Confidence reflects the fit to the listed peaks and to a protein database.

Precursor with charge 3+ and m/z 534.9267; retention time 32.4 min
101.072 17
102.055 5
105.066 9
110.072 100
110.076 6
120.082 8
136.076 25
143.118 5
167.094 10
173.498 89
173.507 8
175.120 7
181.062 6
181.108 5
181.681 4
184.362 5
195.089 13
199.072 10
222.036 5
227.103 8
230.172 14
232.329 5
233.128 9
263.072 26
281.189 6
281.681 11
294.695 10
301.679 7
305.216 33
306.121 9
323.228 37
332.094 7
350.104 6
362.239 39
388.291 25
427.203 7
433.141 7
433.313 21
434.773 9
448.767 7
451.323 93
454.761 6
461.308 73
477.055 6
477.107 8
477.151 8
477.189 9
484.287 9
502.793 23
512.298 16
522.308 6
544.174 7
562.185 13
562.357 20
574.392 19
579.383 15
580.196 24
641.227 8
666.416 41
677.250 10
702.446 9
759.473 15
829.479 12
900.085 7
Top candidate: M(ox)DSTEPPYSQK(tmtpro) (0.99)
Formula: C62[13C]7H108N14[15N]2O25S; Calculated monoisotopic mass: 1601.7568 Da; Intensity explained: 38%; Cleavages seen: 8 of 10; Source protein: Elongation factor 1-alpha 1 (Eef1a1, P10126); Protein's organism: Mus musculus; Precursor neutral mass: 1601.758 Da
Interpreted peaks:
  101.072 Q immonium
  102.055 E immonium
  136.076 Y immonium
  199.072 b2-CH4SO
  263.072 b2
  281.681 y2-NH3++
  305.216 whole tag
  332.094 b3-H2O
  350.104 b3
  433.141 b4-H2O
  433.313 y1-H2O
  451.323 y1
  454.761 y5-H2O++
  512.298 y6++
  562.185 b5-H2O
  562.357 y2-NH3
  579.383 y2
  580.196 b5
  666.416 y3
  677.250 b6
  829.479 y4

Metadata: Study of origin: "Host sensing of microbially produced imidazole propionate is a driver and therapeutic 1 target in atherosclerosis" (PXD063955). Species of origin: Mus musculus. The digestion used trypsin. Mass spectrometer: Orbitrap Fusion. Fragmentation method: HCD.